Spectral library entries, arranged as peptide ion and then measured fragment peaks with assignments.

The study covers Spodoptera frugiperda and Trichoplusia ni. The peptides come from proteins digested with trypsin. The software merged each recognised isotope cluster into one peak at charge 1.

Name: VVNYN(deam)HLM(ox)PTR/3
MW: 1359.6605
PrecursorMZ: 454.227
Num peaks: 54
120.081 8
121.385 5
129.102 8
136.076 33 immonium Y
147.113 13
148.385 6
156.077 6
171.150 100 a2
175.119 13 y1
178.233 22
187.109 5
195.077 8
197.128 24
199.145 12 b2
212.102 12
213.087 25
218.150 9
225.125 7
232.819 6
233.094 8
244.166 7
244.488 6
250.121 45 internal-NY-CO
253.093 11 internal-N(deam)H
278.114 8 internal-NY
353.183 10
353.705 22 y6-CH4SO²⁺
356.193 8 y3-NH3
373.220 47 y3
385.703 38 y6²⁺
411.216 7 y7-CH4SO²⁺
443.219 11 y7²⁺
456.258 38 y4-CH4SO
497.752 7
520.255 32 y4
529.744 23
532.248 8
541.263 9
562.274 9
569.340 51 y5-CH4SO
573.260 37 b5-H2O
587.253 10
600.784 7
614.402 7
631.314 13 y10²⁺
633.338 28 y5
643.282 8
706.399 31 y6-CH4SO
770.406 22 y6
821.430 48 y7-CH4SO
885.425 24 y7
1048.493 40 y8
1098.536 67 y9-CH4SO
1162.534 58 y9
Est. probability: 99%

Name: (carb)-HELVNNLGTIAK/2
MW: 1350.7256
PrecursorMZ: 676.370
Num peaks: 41
128.225 4
128.623 5
129.102 13 y1-H2O
130.086 8 y1-NH3
136.076 10
147.113 29 y1
153.077 31 a1
171.955 6
173.056 13
178.211 34
181.072 35 b1
218.150 29 y2
239.114 13
247.277 6
249.099 11
256.523 6
267.110 35
286.142 35
288.965 6
293.090 26
310.114 50 b2
331.236 7 y3
362.184 10
378.178 72
380.192 7
406.174 40
423.199 10 b3
479.262 6
489.306 14 y5
505.244 8
668.355 22
707.343 8
716.433 11 y7
830.478 65 y8
831.468 8
929.545 100 y9
936.416 56
937.439 9
1042.627 80 y10
1171.676 60 y11
1308.735 83
Est. probability: 85%

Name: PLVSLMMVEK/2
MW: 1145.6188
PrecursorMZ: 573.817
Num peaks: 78
129.103 5 y1-H2O
130.087 4 y1-NH3
147.113 8 y1
173.129 1 internal-SL-CO
183.150 100 a2
185.165 3 internal-LV-CO
187.108 2 internal-VS
201.124 3 internal-SL
203.122 2 internal-MV-CO
211.145 71 b2
213.160 2 internal-LV
229.119 2 internal-VE
231.116 2 internal-MV
235.094 1 internal-MM-CO
240.135 3
245.133 2 internal-LM
258.145 13 y2-H2O
263.089 5 internal-MM
276.156 12 y2
282.182 8 internal-LVS-H2O
287.143 2
298.177 1
300.192 7 internal-LVS
310.213 12 b3
314.154 2 internal-SLM-H2O
332.164 17 internal-SLM
338.205 2
360.160 3 internal-MVE
362.157 5 internal-MMV
375.224 18 y3
376.173 3 internal-LMM
379.235 4 b4-H2O
393.250 2
397.246 5 b4
403.238 2
413.222 3
431.234 9 internal-VSLM
435.210 2
445.193 6
463.205 14 internal-SLMM
469.249 2
475.242 2 internal-LMMV
482.335 2 a5
486.275 5
491.201 2 internal-MMVE
492.319 3 b5-H2O
506.265 20 y4
510.331 3 b5
530.309 2
534.279 4
544.254 8
558.279 1
560.279 1
562.274 14
576.288 1
623.359 2 b6-H2O
633.347 2
637.306 21 y5
641.372 8 b6
643.328 2
657.348 2
661.344 4
673.306 2
675.358 3
691.318 4
696.414 1
750.391 14 y6
754.406 1 b7-H2O
772.410 6 b7
790.387 2
806.423 1
819.409 2 y7-H2O
837.423 72 y7
918.481 4 y8-H2O
936.491 99 y8
1031.554 1
1049.575 39 y9
1146.630 6 p
Est. probability: 99%